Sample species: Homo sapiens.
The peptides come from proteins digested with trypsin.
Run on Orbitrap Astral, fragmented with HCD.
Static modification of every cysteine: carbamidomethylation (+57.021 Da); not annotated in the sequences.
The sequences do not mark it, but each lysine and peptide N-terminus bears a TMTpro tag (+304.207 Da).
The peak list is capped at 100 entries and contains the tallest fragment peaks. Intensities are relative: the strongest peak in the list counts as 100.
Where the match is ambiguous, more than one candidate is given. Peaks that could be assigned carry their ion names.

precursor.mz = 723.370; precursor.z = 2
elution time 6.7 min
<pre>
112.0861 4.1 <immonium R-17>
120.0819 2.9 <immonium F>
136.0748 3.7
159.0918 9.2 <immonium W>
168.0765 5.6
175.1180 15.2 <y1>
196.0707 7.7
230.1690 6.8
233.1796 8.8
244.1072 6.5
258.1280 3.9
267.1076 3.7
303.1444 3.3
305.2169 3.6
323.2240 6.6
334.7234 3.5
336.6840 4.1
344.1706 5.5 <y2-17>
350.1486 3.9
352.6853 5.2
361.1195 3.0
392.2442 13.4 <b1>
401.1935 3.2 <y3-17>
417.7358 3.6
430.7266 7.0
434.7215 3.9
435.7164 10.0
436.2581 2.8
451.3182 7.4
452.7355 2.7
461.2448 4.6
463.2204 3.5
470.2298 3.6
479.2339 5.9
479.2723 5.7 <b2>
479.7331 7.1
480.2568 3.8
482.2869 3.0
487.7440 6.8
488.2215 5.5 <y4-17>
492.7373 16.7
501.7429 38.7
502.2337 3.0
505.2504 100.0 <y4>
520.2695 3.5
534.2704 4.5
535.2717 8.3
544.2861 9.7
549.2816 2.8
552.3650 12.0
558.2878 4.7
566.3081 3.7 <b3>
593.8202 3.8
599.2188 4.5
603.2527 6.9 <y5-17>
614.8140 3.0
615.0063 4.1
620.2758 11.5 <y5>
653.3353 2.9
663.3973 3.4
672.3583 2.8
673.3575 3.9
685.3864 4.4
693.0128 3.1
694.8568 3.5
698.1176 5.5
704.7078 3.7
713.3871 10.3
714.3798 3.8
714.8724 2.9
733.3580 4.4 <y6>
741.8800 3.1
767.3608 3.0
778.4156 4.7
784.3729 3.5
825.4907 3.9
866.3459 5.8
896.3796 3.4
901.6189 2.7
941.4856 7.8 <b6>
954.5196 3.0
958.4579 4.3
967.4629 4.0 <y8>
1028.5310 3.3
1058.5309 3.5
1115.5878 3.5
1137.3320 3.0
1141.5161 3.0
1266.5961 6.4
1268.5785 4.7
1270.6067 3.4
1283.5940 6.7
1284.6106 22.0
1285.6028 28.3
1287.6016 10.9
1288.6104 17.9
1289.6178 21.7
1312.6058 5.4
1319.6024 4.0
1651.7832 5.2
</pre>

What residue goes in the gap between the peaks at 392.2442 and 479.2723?
The spacing of 87.0281 matches serine (S), whose residue mass is 87.0320.

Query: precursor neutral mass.
It is 1444.725 Da, since (m/z − 1.00728) × 2 gives that value.

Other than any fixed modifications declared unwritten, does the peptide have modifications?
None to report.

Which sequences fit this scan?
SSSFLDSGWR
P(correct): 99%

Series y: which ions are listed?
y1, y4, y5, y6 and y8.